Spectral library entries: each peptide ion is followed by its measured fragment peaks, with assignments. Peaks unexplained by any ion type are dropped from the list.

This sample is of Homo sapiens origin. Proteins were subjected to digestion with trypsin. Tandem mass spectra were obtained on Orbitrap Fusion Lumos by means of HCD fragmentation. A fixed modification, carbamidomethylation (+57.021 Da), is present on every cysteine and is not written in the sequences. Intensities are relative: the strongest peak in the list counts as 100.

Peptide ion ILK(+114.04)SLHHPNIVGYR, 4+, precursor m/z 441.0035
158.092	4	y1-NH3
175.119	26	y1
199.180	27	a2
212.103	18	int PN
227.175	5	b2
275.125	5	int HH
338.183	11	y2
378.178	6	y3-NH3
385.552	9	b9^3
395.204	100	y3
409.731	17	y7^2
478.252	5	y8^2
494.273	50	y4
577.828	33	b9^2
607.362	14	y5
646.842	9	y11^2
721.400	12	y6
767.931	7	y12^2
806.495	5	b6
818.454	38	y7
943.548	5	b7
955.520	9	y8
Confidence: firm, 99%

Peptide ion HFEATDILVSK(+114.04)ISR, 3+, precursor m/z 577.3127
175.118	6	y1
185.164	5	int LV-CO
213.159	3	int LV
257.138	6	a2
262.151	10	y2
285.133	10	b2
342.142	5	b6-H2O^2
352.705	11	y5^2
375.234	17	y3
402.241	10	y6^2
407.691	6	b7^2
414.178	3	b3
464.236	4	b8^2
485.214	4	b4
568.254	5	b5-H2O
586.265	5	b5
617.371	18	y4
683.271	7	b6-H2O
686.388	3	y5-H2O
701.287	73	b6
704.404	100	y5
786.372	5	a7
796.363	5	b7-H2O
803.472	77	y6
814.372	71	b7
916.555	26	y7
927.455	36	b8
Confidence: firm, 99%

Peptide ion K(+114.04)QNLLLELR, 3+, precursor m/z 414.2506
158.093	13	y1-NH3
175.118	32	y1
271.177	12	y2-NH3
288.203	56	y2
371.202	18	b2
417.247	31	y3
485.250	45	b3
530.330	100	y4
598.333	38	b4
643.419	41	y5
Confidence: firm, 99%

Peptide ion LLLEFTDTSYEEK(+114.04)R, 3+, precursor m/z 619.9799
175.119	12	y1
199.180	100	a2
215.139	18	int LE-CO
217.083	6	int TD
221.129	6	int FT-CO
227.176	64	b2
243.134	43	int LE
249.124	16	int FT
259.108	5	int EF-H2O
277.118	6	int EF
340.259	7	b3
346.141	4	int FTD-H2O
356.220	4	int LLE
364.151	9	int FTD
390.206	8	int LEF
417.258	22	y2
419.710	8	y5^2
469.305	4	b4
493.193	5	int EFTD
546.302	30	y3
571.260	7	y8^2
612.783	6	y9-H2O^2
621.793	10	y9^2
675.346	57	y4
686.316	13	y10-H2O^2
695.323	27	y10^2
750.838	10	y11-H2O^2
759.844	11	y11^2
816.387	12	y12^2
838.409	56	y5
907.431	5	y6-H2O
925.444	53	y6
1026.492	42	y7
1123.507	10	y8-H2O
1141.519	53	y8
1224.550	5	y9-H2O
1225.549	6	y9-NH3
1242.567	44	y9
1371.635	5	y10-H2O
1389.639	25	y10
1518.681	5	y11
1519.691	5	y11 iso1
Confidence: firm, 99%

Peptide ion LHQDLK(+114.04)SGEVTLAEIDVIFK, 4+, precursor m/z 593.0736
173.091	14	int AE-CO
187.144	17	int TL-CO
201.087	12	int AE
215.139	20	int TL
251.150	63	b2
274.104	25	int SGE
294.182	68	y2
407.267	46	y3
494.236	17	b4
506.338	44	y4
561.777	35	b9^2
607.323	37	b5
611.312	21	b10^2
611.817	31	b10^2 iso1
621.362	98	y5
652.836	68	b11-H2O^2
661.841	40	b11^2
709.375	29	b12-H2O^2
718.385	26	b12^2
734.444	100	y6
744.900	29	b13-H2O^2
818.418	22	b14^2
849.463	36	b6
863.492	83	y7
934.527	71	y8
1047.618	19	y9
1122.555	22	b9
Confidence: firm, 99%